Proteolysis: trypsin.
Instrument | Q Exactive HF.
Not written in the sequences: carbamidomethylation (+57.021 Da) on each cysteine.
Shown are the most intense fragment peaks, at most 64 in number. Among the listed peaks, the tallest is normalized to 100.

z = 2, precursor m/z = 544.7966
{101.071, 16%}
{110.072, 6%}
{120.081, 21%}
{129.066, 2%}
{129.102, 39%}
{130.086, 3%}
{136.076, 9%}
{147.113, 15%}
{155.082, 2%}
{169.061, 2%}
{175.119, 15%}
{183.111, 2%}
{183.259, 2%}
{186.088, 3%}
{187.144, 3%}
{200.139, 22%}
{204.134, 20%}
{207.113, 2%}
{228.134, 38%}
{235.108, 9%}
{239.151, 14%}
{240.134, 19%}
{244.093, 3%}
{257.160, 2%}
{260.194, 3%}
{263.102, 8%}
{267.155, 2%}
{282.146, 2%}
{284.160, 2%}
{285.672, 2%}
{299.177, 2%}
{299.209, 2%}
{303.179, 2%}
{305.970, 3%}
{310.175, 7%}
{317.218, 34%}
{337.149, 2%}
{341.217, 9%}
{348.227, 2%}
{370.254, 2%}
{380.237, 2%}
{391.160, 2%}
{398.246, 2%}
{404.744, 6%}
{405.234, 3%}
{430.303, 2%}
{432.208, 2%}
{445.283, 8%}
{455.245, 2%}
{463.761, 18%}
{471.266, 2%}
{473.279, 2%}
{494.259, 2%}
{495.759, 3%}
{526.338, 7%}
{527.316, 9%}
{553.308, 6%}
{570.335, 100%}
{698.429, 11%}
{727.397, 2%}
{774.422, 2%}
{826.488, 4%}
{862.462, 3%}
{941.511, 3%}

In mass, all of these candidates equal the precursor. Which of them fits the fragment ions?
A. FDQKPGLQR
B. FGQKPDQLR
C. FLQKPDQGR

Candidate A, FDQKPGLQR.

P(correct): 0.99
Marked peaks: [(101.071, "Q immonium"), (120.081, "F immonium"), (175.119, "y1"), (235.108, "a2"), (263.102, "b2"), (285.672, "y5^2"), (303.179, "y2"), (391.160, "b3"), (405.234, "y7-NH3^2"), (471.266, "y8^2"), (473.279, "y4"), (553.308, "y5-NH3"), (570.335, "y5"), (698.429, "y6"), (826.488, "y7"), (941.511, "y8")]